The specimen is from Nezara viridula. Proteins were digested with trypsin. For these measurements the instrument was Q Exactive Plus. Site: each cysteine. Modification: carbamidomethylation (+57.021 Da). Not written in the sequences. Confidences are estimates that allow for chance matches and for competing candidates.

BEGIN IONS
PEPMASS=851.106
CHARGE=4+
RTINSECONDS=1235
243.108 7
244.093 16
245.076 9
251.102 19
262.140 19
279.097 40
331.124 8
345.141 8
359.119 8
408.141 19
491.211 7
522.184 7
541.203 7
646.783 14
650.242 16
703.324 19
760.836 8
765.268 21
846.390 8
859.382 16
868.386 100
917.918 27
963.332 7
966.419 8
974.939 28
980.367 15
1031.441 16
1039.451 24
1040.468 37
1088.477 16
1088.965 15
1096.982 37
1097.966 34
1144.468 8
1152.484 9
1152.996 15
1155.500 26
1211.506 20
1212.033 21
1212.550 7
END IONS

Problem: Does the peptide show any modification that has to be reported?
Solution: Yes, it bears deamidation on N20.

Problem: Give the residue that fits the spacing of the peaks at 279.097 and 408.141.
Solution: The gap is 129.044, which matches glutamate (E), residue mass 129.043.

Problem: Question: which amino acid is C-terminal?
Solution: Lysine [K].

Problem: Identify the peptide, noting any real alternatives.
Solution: YDENQDSQTQDENVSQDLHN[Deamidated]GHNIQNDDK (confidence 0.98)

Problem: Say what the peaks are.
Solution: y15++ 868.386, b2+ 279.097, y9+ 1040.468, y19++ 1096.982, y17++ 974.939, y16++ 917.918, y10+ 1155.500, y18++ 1039.451, b6+ 765.268, a2+ 251.102, b3+ 408.141, y2+ 262.140, y12++ 703.324, y19-NH3++ 1088.477, y15-H2O++ 859.382, EN internal 244.093, b5+ 650.242, b8+ 980.367, y11++ 646.783, y20-NH3++ 1152.484, DE internal 245.076, TQD internal 345.141, y7+ 846.390, y13++ 760.836, QDS internal 331.124, DEN internal 359.119, y8-NH3+ 966.419, b8-NH3+ 963.332, b4+ 522.184, y4+ 491.211, NQ internal 243.108

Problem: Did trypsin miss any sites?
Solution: Zero missed sites.

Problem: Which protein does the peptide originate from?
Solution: Tudor domain-containing protein (NEZAVI_LOCUS13113, A0A9P0HMD9), residues 67 to 95.

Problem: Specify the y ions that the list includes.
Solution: y2, y4, y7, y9, y10, y11, y12, y13, y15, y16, y17, y18 and y19.

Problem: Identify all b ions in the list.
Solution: b2, b3, b4, b5, b6 and b8.